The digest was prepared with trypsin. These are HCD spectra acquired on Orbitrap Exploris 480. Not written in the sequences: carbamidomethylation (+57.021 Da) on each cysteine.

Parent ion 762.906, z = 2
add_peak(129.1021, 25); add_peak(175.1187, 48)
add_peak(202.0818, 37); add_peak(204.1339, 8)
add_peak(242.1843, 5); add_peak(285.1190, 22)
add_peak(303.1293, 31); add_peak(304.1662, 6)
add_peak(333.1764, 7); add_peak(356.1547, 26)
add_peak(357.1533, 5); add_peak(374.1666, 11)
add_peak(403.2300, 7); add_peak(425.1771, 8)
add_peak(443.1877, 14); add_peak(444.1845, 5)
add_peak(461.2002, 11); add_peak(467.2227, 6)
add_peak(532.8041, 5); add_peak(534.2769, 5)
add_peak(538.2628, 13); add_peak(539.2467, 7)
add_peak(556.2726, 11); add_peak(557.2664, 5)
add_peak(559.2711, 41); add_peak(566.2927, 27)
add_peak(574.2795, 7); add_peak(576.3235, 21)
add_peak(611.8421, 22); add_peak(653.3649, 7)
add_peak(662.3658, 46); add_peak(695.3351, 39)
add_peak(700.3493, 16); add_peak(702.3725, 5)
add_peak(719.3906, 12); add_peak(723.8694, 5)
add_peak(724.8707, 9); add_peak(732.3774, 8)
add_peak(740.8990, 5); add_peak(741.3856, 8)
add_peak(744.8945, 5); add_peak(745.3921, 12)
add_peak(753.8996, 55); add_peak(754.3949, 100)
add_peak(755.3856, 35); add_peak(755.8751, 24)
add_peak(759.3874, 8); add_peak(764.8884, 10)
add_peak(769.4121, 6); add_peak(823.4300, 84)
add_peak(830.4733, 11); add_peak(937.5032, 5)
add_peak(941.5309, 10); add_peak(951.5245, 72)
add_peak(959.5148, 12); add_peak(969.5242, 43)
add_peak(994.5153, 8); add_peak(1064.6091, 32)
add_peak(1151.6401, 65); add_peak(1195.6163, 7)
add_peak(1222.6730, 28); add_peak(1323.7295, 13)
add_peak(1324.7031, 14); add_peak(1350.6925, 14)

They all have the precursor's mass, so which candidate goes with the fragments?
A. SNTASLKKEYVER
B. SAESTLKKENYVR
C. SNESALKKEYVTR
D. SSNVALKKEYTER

Answer: A, SNTASLKKEYVER.

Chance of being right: 99%
Ions assigned:
mz,ion
175.1187,y1
202.0818,b2
242.1843,int. LK
285.1190,b3-18
303.1293,b3
356.1547,b4-18
374.1666,b4
403.2300,y3
443.1877,b5-18
461.2002,b5
532.8041,y8^2
556.2726,b6-18
566.2927,y4
574.2795,b6
576.3235,y9^2
611.8421,y10^2
653.3649,y11-18^2
662.3658,y11^2
695.3351,y5
702.3725,b7
719.3906,y12^2
753.8996,prec-18^2
754.3949,prec-17^2
823.4300,y6
830.4733,b8
951.5245,y7
959.5148,b9
1064.6091,y8
1151.6401,y9
1222.6730,y10
1323.7295,y11
1350.6925,b12